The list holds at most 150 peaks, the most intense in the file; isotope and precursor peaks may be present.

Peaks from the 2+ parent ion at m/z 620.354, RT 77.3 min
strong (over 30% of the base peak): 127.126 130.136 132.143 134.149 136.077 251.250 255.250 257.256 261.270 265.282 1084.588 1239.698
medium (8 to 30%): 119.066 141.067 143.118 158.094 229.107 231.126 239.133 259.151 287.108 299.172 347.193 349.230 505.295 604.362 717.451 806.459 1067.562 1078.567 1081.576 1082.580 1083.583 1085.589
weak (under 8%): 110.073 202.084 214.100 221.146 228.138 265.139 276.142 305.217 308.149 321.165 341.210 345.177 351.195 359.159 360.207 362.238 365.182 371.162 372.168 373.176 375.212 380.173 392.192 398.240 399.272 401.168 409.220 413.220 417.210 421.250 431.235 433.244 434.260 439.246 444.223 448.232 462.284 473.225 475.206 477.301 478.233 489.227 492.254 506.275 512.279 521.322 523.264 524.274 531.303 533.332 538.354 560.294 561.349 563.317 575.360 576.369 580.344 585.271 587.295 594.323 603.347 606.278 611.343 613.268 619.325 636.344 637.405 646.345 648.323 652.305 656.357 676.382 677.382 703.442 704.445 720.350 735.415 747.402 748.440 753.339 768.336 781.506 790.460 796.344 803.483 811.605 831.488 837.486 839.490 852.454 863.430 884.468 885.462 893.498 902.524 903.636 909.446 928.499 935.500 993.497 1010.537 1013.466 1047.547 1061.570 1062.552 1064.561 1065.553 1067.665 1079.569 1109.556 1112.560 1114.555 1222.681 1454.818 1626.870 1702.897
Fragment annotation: {"127.126": "reporter ion", "130.136": "reporter ion", "132.143": "reporter ion", "134.149": "reporter ion", "136.077": "immonium Y", "158.094": "y1-NH3", "305.217": "whole tag", "392.192": "y3-NH3", "409.220": "y3", "434.260": "b1", "477.301": "a2", "505.295": "b2", "523.264": "y4", "576.369": "a3", "604.362": "b3", "611.343": "prec-H2O++", "636.344": "y5", "717.451": "b4", "735.415": "y6", "806.459": "y7", "831.488": "b5", "902.524": "b6", "1239.698": "prec"}
Assignment: [TMTpro]-EAVLNAYR
Reliability: very likely
PTMs: a TMTpro tag on the N-terminus; Share of listed intensity explained: 35%; Cleavages seen: 6 of 7; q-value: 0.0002; Source protein: Condensin complex subunit 1 (Ncapd2, A0A9J7GFE8); Position in protein: 682-689; Taxon: Cricetulus griseus; Measured neutral mass: 1238.693 Da

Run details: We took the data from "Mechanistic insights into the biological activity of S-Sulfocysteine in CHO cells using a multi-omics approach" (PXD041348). Sampled organism(s): Cricetulus griseus. Sample details: run type: fraction series; strain: CHO-K1 GS; material: cells; extract: tryptic peptides, high pH reversed-phase fraction; fraction: fraction 2. Proteins were cut into peptides with trypsin. Instrument = timsTOF Pro.